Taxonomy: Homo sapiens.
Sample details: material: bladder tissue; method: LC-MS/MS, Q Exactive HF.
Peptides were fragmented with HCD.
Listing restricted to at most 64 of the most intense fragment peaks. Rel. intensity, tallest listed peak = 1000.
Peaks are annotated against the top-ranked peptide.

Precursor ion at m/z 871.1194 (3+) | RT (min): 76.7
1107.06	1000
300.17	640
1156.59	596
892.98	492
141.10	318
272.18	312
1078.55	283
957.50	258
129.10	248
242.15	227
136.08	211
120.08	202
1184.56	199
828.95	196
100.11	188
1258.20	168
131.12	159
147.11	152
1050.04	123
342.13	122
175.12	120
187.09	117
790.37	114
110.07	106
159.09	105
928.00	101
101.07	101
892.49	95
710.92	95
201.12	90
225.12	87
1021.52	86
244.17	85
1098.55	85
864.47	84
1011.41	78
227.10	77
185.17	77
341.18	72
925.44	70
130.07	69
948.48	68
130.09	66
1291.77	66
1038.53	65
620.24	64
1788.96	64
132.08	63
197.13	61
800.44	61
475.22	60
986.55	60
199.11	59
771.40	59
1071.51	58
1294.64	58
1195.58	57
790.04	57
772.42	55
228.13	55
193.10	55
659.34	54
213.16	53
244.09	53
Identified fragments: 175.12 (y1 +R) | 800.44 (y14++) | 828.95 (y15++ +G) | 864.47 (y16++ +A) | 892.98 (y17++ +G) | 957.50 (y18++ +E) | 1021.52 (y19++ +Q) | 1050.04 (y20++ +G) | 1107.06 (y22++ +GG) | 1156.59 (y23++ +V) | 771.40 (y23+++) | 300.17 (b2 +LW) | 1078.55 (b21++) | 948.48 (y18-H2O++) | 1098.55 (y22-NH3++) | 201.12 (SL internal) | 228.13 (QV internal) | 101.07 (Q immonium) | 120.08 (F immonium) | 159.09 (W immonium)
Call: LWVGGGQEGAGGQVEIFSLNRPSPR, confident, 99%
Modified residues: none; Formula: C115H179N35O35; Calculated mass: 2610.3303 Da; Protein: Rho guanine nucleotide exchange factor 10-like protein (ARHGEF10L, Q9HCE6); Location: 826-850; Species: Homo sapiens; Residues whose order the peaks leave open: L1-W2, G12-R21, P22-P24